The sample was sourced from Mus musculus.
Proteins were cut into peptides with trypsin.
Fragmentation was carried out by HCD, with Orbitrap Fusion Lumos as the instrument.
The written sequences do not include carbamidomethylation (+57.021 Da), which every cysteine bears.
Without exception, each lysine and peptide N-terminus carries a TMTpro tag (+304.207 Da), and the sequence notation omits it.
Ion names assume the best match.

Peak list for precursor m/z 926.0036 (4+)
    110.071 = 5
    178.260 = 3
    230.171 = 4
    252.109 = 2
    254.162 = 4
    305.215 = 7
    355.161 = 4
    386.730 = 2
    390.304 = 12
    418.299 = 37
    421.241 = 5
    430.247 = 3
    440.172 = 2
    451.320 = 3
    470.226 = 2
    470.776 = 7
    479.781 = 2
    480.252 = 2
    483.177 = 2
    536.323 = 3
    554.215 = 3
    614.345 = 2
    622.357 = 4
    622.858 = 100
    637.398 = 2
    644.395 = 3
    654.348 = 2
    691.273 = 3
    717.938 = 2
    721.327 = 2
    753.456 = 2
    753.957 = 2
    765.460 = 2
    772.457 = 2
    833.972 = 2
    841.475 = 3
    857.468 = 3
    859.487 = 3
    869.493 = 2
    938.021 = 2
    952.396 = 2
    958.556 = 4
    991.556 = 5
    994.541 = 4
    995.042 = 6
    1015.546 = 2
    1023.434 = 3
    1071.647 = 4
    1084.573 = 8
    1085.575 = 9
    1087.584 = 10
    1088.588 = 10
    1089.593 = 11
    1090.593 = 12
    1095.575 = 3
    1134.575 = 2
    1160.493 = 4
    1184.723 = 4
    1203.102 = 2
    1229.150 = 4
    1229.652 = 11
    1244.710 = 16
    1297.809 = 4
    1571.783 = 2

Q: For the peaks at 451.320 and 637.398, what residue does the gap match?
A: The residue matching the gap of 186.078 is tryptophan (W), residue mass 186.079.

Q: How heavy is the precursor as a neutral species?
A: 3699.985 Da, from (m/z − 1.00728) × 4.

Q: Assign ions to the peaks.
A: 451.320 (y1), 637.398 (y2), 765.460 (y3), 991.556 (y5), 1244.710 (y7), 622.858 (y7²⁺), 857.468 (y12²⁺), 418.299 (b1), 644.395 (b3), 772.457 (b4), 859.487 (b5), 958.556 (b6), 1071.647 (b7), 1184.723 (b8), 1297.809 (b9), 717.938 (b10²⁺), 753.456 (b11²⁺), 994.541 (b15²⁺), 1229.150 (b20²⁺), 614.345 (y7-NH3²⁺), 841.475 (b5-H2O), 390.304 (a1), 252.109 (internal HN), 254.162 (internal PR), 355.161 (internal PEQ), 440.172 (internal HACA), 470.226 (internal PTGVD), 483.177 (internal CAHN), 654.348 (internal PEQSVL), 110.071 (immonium H), 305.215 (whole tag), 753.957 (b11²⁺ isotope), 995.042 (b15²⁺ isotope), 1229.652 (b20²⁺ isotope)

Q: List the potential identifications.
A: IPEQSVLLLHACAHNPTGVDPRPEQWK
Confidence: very strong
Runners-up: nothing close

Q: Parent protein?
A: Aspartate aminotransferase, mitochondrial (Got2, P05202), residues 201 to 227.

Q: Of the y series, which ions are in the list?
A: y1, y2, y3, y5, y7 and y12.

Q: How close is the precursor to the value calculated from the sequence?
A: With a calculated m/z of 926.0024, the error comes to +1.3 ppm.

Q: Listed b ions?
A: b1, b3, b4, b5, b6, b7, b8, b9, b10, b11, b15 and b20.